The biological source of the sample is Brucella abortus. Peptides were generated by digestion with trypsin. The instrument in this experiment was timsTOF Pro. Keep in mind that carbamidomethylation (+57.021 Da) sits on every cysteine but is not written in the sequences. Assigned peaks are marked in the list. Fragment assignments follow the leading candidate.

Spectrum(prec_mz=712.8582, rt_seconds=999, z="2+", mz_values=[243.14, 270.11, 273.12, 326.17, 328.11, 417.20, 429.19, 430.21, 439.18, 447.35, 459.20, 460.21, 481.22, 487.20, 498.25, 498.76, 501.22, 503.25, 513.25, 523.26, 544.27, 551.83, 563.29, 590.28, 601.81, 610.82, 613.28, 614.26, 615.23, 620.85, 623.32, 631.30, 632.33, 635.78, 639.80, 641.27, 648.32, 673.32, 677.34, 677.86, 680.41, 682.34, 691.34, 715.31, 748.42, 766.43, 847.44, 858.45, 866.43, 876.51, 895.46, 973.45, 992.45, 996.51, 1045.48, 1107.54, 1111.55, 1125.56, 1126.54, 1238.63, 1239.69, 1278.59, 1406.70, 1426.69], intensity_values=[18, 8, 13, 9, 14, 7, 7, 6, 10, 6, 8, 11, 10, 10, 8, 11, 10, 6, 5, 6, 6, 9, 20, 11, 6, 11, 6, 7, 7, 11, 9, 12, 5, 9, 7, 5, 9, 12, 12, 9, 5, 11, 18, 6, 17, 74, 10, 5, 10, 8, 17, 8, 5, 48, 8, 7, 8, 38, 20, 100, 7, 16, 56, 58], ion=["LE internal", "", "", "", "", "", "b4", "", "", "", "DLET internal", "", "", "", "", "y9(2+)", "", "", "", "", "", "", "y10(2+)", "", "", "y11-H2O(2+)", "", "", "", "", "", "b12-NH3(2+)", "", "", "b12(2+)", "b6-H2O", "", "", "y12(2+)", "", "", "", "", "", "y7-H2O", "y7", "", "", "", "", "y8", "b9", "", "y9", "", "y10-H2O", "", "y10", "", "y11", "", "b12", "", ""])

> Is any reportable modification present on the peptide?
No, there is none to report.

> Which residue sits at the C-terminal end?
Residue: lysine (K).

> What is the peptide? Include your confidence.
ADLETESARAYAK (high, 99%)

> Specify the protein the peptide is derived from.
DUF2059 domain-containing protein (BruAb1_1016, Q57DB8), residues 94 to 106.

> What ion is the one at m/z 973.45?
m/z: 973.45 | Ion: b9 | Description: the first 9 residues (ADLETESAR), charge 1+

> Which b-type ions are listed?
b4, b9 and b12.